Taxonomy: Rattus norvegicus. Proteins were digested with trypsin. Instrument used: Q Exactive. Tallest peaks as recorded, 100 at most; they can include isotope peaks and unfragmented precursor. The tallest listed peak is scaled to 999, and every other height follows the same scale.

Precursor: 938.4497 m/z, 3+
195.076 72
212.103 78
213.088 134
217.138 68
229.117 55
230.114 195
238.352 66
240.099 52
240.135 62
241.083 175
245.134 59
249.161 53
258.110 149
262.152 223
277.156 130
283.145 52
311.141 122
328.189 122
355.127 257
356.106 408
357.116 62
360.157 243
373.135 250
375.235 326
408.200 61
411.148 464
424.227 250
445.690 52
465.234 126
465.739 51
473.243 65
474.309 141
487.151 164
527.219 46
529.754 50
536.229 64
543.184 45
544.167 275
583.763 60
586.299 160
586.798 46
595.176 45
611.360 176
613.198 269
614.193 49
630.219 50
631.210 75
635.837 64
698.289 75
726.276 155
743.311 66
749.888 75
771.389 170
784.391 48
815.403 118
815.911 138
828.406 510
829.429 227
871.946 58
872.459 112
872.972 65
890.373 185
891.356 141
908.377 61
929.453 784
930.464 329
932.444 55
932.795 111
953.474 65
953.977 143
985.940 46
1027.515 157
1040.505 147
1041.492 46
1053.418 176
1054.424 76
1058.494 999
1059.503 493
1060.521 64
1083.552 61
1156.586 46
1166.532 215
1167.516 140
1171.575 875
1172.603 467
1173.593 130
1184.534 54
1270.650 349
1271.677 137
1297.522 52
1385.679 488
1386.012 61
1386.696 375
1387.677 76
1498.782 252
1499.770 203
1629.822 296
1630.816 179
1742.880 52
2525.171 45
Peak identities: 229.117 [internal-LD], 230.114 [a2], 240.099 [b2-H2O], 241.083 [b2-NH3], 249.161 [internal-YL-CO], 258.110 [b2], 262.152 [y2], 277.156 [internal-YL], 283.145 [internal-FY-CO], 311.141 [internal-FY], 355.127 [b3-H2O], 356.106 [b3-NH3], 360.157 [internal-MLD], 373.135 [b3], 375.235 [y3], 465.234 [y8^2], 465.739 [y8^2 13C], 473.243 [internal-LMLD], 474.309 [y4], 487.151 [b4-NH3], 529.754 [y9^2], 543.184 [b5-H2O], 544.167 [b5-NH3], 586.299 [y10^2], 586.798 [y10^2 13C], 611.360 [y5], 630.219 [b6-H2O], 631.210 [b6-NH3], 635.837 [y11^2], 743.311 [b7-H2O], 749.888 [y13^2], 771.389 [y6], 815.403 [y14^2], 815.911 [y14^2 13C], 828.406 [y7], 871.946 [y15^2], 890.373 [b8-H2O], 891.356 [b8-NH3], 908.377 [b8], 929.453 [y8], 930.464 [y8 13C], 932.444 [parent-H2O^3], 953.474 [y16^2], 953.977 [y16^2 13C], 1040.505 [y9-H2O], 1041.492 [y9-NH3], 1053.418 [b9-H2O], 1054.424 [b9-H2O 13C], 1058.494 [y9], 1059.503 [y9 13C], 1083.552 [y18^2], 1166.532 [b10-H2O], 1167.516 [b10-NH3], 1171.575 [y10], 1184.534 [b10], 1270.650 [y11], 1385.679 [y12], 1498.782 [y13], 1629.822 [y14], 1630.816 [y14 13C], 1742.880 [y15]
Peptide matches:
  QEDMGSLFYLMLDVLETGC[Carbamidomethyl]HVLSR (confidence 99%)
Molecular formula: C122H193N31O39S3 | Monoisotopic mass: 2812.3234 Da | Mass error: +1.4 ppm | Cleavages seen: 18 of 23 | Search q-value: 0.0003 | Protein match: Fetuin-B (Fetub, Q9QX79) | Position in protein: 78-101 | Neutral mass: 2812.327 Da